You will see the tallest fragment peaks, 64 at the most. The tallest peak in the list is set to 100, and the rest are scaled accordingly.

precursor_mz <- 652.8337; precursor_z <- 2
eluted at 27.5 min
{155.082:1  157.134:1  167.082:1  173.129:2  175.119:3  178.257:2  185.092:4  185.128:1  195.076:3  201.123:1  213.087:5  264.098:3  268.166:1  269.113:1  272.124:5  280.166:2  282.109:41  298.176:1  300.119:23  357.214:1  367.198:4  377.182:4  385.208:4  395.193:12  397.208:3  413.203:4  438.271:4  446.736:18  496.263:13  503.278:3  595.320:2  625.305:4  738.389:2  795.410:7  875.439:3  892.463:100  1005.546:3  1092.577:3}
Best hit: DPSLPGLEPSHR
Reliability: 99%
Elemental formula: C56H89N17O19 | Mass error: +0.6 ppm | Matched intensity: 93% | Cleavages seen: 9 of 11 | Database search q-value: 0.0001 | Protein: Acyl-CoA dehydrogenase family member 10 (ACAD10, Q6JQN1) | Organism: Homo sapiens | Order not shown by the fragments: P9-H11
Peak annotations: 155.082 internal PG, 173.129 internal SL-CO, 175.119 y1, 185.092 a2, 195.076 b2-H2O, 201.123 internal SL, 213.087 b2, 268.166 internal LPG, 272.124 a3, 280.166 internal PSL-H2O, 282.109 b3-H2O, 298.176 internal PSL, 300.119 b3, 385.208 a4, 395.193 b4-H2O, 397.208 internal PGLE, 413.203 b4, 446.736 y8^2, 496.263 y4, 503.278 y9^2, 595.320 y11^2, 625.305 y5, 738.389 y6, 795.410 y7, 875.439 y8-NH3, 892.463 y8, 1005.546 y9, 1092.577 y10

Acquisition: The sample under study is from Homo sapiens. Experimental condition: material: cell lysate affinity pull-down; extract: anti-HA pull-down. Enzyme: trypsin. Recorded with HCD fragmentation (instrument: Orbitrap Fusion Lumos).